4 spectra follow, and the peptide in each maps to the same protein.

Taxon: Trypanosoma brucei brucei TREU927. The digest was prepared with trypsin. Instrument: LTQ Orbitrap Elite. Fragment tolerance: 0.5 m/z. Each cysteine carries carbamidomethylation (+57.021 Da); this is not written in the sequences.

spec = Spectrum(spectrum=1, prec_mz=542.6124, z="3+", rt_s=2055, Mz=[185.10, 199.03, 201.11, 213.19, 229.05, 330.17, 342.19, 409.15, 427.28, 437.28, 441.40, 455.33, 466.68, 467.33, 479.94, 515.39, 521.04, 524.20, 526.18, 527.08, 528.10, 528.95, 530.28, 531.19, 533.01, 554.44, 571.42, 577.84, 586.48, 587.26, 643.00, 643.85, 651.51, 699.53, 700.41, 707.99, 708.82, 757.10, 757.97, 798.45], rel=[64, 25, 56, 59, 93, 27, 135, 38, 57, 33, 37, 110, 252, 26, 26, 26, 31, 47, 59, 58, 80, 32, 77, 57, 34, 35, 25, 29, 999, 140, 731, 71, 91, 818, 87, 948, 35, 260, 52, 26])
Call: LDILVNCAGVMHQR (0.99)
Fragment ions:
- a2, 201.11
- b2, 229.05
- b3, 342.19
- b4-H2O, 437.28
- b4, 455.33
- y12³⁺, 466.68
- y8²⁺, 479.94
- b5, 554.44
- y4, 571.42
- y10²⁺, 586.48
- y11²⁺, 643.00
- b6-NH3, 651.51
- y12²⁺, 699.53
- y13²⁺, 757.10
- y7, 798.45

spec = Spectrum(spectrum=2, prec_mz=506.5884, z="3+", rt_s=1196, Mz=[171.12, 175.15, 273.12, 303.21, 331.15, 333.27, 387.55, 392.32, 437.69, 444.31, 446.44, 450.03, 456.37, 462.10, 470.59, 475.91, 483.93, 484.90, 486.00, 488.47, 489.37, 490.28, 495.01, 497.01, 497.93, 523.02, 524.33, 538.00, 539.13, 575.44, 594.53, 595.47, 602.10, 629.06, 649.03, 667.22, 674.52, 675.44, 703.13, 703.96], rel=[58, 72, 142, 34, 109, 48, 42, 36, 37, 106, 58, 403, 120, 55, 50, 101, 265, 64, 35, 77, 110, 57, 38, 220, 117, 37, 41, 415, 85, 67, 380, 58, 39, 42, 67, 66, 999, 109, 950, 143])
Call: LGCIYHAQELASR (0.99)
Fragment ions:
- b2, 171.12
- y1, 175.15
- a3, 303.21
- b3, 331.15
- y3, 333.27
- b4, 444.31
- y11³⁺, 450.03
- y8²⁺, 456.37
- y9²⁺, 538.00
- y5, 575.44
- y10²⁺, 594.53
- b11²⁺, 629.06
- y11²⁺, 674.52
- y12²⁺, 703.13

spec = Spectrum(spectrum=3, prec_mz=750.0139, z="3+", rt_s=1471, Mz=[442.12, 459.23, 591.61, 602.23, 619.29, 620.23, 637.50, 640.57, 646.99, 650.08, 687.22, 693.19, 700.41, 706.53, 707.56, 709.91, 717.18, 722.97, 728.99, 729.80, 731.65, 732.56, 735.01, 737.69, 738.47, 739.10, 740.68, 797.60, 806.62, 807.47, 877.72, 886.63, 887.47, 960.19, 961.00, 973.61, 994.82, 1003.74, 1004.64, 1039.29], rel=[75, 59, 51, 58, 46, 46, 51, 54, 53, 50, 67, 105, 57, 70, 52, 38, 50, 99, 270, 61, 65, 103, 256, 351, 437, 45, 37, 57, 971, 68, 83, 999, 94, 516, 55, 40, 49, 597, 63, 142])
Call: GNASFCPTDTSHPSLGSSAINK (0.99)
Fragment ions:
- b5-H2O, 459.23
- y13²⁺, 650.08
- y20³⁺, 693.19
- y16²⁺, 806.62
- y17-H2O²⁺ or y17-NH3²⁺, 877.72
- y17²⁺, 886.63
- y18²⁺, 960.19
- y10, 973.61
- y19²⁺, 1003.74
- y20²⁺, 1039.29

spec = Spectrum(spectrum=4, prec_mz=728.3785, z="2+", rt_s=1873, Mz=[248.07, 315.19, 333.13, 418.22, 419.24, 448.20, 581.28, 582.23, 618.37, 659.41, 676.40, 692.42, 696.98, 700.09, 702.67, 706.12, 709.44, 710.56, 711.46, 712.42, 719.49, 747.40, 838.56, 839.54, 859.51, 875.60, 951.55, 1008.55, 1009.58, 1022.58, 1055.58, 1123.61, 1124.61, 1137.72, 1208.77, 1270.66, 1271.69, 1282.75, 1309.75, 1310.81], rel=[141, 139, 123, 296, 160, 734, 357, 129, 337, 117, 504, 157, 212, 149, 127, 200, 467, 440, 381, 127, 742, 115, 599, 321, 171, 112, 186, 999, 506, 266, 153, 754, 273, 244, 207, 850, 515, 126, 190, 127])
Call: GKFDGLEQYGLTK (0.99)
Fragment ions:
- y2, 248.07
- b3-H2O, 315.19
- b3, 333.13
- y4, 418.22
- b4, 448.20
- y5, 581.28
- y5 13C, 582.23
- b6, 618.37
- y6-NH3, 692.42
- y12²⁺, 700.09
- y6, 709.44
- precursor-H2O²⁺, 719.49
- b7, 747.40
- y7, 838.56
- y7 13C, 839.54
- b8, 875.60
- y8, 951.55
- y9, 1008.55
- y9 13C, 1009.58
- y10, 1123.61
- y10 13C, 1124.61
- b11, 1208.77
- y11, 1270.66
- y11 13C, 1271.69
- b12, 1309.75
- b12 13C, 1310.81

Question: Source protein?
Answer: Short-chain dehydrogenase, putative (Tb08.11J15.120, Q57YP3).

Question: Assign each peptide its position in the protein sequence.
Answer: LDILVNCAGVMHQR (226-239), GKFDGLEQYGLTK (308-320), LGCIYHAQELASR (321-333), GNASFCPTDTSHPSLGSSAINK (341-362).

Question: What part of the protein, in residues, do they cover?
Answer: 62 of 498 amino acid residues (12%).